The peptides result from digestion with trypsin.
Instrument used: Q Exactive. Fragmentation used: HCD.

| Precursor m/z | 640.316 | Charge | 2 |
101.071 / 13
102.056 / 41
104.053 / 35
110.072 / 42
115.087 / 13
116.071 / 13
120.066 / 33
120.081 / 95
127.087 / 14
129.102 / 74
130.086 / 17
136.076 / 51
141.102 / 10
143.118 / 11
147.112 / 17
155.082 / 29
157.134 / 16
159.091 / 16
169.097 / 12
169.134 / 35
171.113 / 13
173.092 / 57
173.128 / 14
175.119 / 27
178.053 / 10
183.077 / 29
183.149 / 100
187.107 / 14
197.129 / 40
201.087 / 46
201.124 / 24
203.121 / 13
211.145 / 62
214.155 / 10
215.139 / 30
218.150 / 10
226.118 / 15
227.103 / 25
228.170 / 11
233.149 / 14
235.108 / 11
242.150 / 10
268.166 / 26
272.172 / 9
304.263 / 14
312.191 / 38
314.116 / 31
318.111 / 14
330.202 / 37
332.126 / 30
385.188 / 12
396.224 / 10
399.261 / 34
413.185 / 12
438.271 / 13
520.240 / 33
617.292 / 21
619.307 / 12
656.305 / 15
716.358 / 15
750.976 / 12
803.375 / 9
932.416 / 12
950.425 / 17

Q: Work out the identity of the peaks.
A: 120.066 is y1, 233.149 is y2, 330.202 is y3, 201.087 is b2, 332.126 is b3, 950.425 is b8, 215.139 is y2-H2O, 312.191 is y3-H2O, 183.077 is b2-H2O, 314.116 is b3-H2O, 413.185 is b4-H2O, 656.305 is b6-H2O, 803.375 is b7-H2O, 932.416 is b8-H2O, 102.056 is a1, 173.092 is a2, 520.240 is internal-KDFE, 104.053 is imm. M, 120.081 is imm. F

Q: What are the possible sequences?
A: EAMVKDFEPLT (prob. 99%)

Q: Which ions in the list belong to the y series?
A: y1, y2 and y3.

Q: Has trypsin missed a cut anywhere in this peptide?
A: After K5; 1 in total.